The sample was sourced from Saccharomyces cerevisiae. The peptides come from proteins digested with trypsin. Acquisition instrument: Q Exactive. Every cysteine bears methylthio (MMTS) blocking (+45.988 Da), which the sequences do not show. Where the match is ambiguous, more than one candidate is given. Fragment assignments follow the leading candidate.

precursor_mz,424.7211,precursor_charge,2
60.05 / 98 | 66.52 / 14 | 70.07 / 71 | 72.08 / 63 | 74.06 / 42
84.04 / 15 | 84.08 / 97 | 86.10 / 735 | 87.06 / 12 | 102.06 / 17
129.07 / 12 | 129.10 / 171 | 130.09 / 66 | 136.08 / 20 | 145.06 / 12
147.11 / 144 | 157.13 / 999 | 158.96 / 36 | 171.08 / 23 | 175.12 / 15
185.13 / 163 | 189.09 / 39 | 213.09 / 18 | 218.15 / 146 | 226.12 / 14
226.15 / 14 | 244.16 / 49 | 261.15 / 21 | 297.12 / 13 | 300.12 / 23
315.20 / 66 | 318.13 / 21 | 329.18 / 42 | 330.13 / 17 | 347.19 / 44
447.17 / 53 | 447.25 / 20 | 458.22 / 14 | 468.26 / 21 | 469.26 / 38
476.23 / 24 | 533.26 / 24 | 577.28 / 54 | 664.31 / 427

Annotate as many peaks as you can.
147.11 (y1), 218.15 (y2), 347.19 (y3), 476.23 (y4), 577.28 (y5), 664.31 (y6), 185.13 (b2), 129.10 (y1-H2O), 130.09 (y1-NH3), 329.18 (y3-H2O), 458.22 (y4-H2O), 157.13 (a2), 244.16 (a3), 171.08 (internal ST-H2O), 189.09 (internal ST), 300.12 (internal STE-H2O), 318.13 (internal STE), 330.13 (internal EEA), 447.17 (internal STEE), 60.05 (immonium S), 74.06 (immonium T), 84.04 (immonium E-H2O), 84.08 (immonium K-NH3), 86.10 (immonium L/I), 102.06 (immonium E)

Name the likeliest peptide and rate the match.
AISTEEAK, 99%

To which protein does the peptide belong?
GTP-binding protein YPT52 (YPT52, P36018), residues 154 to 161.

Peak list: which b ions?
b2.

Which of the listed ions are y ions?
y1, y2, y3, y4, y5 and y6.

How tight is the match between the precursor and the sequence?
Since the calculated m/z is 424.7216, the error works out to -1.3 ppm.